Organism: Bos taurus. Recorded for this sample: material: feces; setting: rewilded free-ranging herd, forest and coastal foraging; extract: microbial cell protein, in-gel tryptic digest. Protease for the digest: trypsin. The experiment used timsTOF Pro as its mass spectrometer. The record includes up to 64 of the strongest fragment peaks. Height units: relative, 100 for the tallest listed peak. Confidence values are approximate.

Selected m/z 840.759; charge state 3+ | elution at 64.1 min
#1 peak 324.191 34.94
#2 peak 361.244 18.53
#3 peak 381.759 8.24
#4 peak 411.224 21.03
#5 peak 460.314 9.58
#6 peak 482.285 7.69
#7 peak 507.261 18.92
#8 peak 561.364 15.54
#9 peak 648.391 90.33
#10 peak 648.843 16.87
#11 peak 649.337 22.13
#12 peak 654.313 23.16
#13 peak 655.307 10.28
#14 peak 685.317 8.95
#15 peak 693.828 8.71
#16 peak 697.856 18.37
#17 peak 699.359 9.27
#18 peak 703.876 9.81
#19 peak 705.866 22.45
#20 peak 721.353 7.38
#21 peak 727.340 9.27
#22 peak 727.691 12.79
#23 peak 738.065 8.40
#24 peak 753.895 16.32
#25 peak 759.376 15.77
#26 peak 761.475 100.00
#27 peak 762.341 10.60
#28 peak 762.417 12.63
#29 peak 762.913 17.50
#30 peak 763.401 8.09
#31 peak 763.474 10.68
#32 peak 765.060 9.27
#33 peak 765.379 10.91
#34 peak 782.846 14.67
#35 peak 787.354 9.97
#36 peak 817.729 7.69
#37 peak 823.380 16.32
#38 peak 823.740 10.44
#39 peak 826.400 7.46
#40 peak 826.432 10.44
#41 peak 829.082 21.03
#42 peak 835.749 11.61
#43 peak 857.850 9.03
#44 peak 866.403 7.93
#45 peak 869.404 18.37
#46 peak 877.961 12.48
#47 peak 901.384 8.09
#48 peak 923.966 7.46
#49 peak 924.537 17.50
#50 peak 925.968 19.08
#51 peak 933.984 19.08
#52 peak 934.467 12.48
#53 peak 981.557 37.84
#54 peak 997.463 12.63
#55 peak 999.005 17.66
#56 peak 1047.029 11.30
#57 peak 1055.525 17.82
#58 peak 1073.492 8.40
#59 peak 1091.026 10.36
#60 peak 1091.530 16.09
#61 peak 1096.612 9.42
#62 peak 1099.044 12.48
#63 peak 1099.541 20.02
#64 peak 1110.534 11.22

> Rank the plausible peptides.
(pyro)-QVLSNENTQLNSNNGYLSTVTIK
Conf.: 99%
Close rivals: none found

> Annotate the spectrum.
761.48 [y(7)], 648.39 [y(6)], 981.56 [y(9)], 324.19 [b(3)], 654.31 [b(6)], 705.87 [y(13)(2+)], 411.22 [b(4)], 1099.54 [y(20)(2+) isotope], 933.98 [y(17)(2+)], 507.26 [b(5)-H2O], 361.24 [y(3)], 869.40 [b(8)], 1055.53 [y(19)(2+)], 762.91 [y(14)(2+) isotope], 924.54 [y(8)], 648.84 [y(12)(2+)], 753.90 [y(14)-NH3(2+)], 561.36 [y(5)], 762.42 [y(14)(2+)], 997.46 [b(9)], 1099.04 [y(20)(2+)], 1047.03 [y(19)-NH3(2+)], 1110.53 [b(10)], 826.43 [y(15)(2+)], 460.31 [y(4)], 482.29 [y(9)-H2O(2+)]

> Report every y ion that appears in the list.
y3, y4, y5, y6, y7, y8, y9, y12, y13, y14, y15, y17, y19 and y20.

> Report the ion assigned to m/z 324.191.
m/z 324.191 is identified as b(3), representing the first 3 residues (QVL), charge 1+.